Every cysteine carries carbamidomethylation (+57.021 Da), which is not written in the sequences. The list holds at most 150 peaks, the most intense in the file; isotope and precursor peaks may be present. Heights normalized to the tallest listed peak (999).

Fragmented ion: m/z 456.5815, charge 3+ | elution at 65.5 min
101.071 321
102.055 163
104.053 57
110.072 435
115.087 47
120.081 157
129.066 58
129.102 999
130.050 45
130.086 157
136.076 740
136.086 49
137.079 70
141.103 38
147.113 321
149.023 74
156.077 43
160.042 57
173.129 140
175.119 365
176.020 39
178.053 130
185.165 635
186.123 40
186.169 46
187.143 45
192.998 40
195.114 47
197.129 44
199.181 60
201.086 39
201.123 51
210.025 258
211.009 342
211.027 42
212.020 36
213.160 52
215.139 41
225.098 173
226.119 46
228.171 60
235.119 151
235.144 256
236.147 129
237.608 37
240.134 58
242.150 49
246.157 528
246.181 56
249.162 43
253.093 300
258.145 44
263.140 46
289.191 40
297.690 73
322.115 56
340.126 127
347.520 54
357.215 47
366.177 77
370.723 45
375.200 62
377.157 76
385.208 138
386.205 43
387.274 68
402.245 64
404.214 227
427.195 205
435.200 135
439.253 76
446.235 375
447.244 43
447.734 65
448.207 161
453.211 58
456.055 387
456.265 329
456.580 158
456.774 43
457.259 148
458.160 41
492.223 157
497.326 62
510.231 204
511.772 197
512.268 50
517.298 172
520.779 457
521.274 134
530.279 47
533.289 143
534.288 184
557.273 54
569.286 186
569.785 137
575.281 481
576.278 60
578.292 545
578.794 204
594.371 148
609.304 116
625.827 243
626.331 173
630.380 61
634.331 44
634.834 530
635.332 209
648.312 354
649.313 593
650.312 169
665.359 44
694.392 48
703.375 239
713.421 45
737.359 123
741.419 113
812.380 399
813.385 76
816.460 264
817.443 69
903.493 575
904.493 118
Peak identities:
m/z 175.119: y1 +R
m/z 246.157: y2 +A
m/z 375.200: y3 +E
m/z 446.235: y4 +A
m/z 575.281: y5 +E
m/z 703.375: y6 +K
m/z 816.460: y7 +L
m/z 903.493: y8 +S
m/z 520.779: y9 2+ +H
m/z 347.520: y9 3+
m/z 578.292: y10 2+ +D
m/z 634.834: y11 2+ +L
m/z 213.160: b2 +VL
m/z 665.359: b6
m/z 557.273: y5-H2O
m/z 511.772: y9-H2O 2+
m/z 569.286: y10-H2O 2+
m/z 625.827: y11-H2O 2+
m/z 185.165: a2
m/z 456.580: p 3+
m/z 322.115: DHS-H2O internal
m/z 340.126: DHS internal
m/z 366.177: LDH internal
m/z 453.211: LDHS internal
m/z 102.055: Imm-E
m/z 110.072: Imm-H
m/z 186.169: a2 iso1
m/z 569.785: y10-H2O 2+ iso1
m/z 578.794: y10 2+ iso1
m/z 626.331: y11-H2O 2+ iso1
m/z 635.332: y11 2+ iso1
m/z 904.493: y8 iso1
Candidate: VLDHSLKEAEAR [confident]
PTMs: none
Theoretical neutral mass: 1366.7205 Da
Intensity explained: 39%
Bond coverage: 11 of 11
Precursor neutral mass: 1366.723 Da
Residues the ladder does not order: none

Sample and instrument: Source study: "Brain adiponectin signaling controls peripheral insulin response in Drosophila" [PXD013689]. The sample was sourced from Drosophila melanogaster. Anti-Myc µMACS immunoprecipitation from whole larval lysate, SDS elution, trypsin digestion, nanoLC-MS/MS on EASY-nLC 1000 with Q Exactive Plus; Mascot/Proline identification, spectral-count quantification with an edgeR negative-binomial test. Sample details: material: whole larvae lysate; extract: anti-Myc immunoprecipitation. The proteins had been digested by trypsin.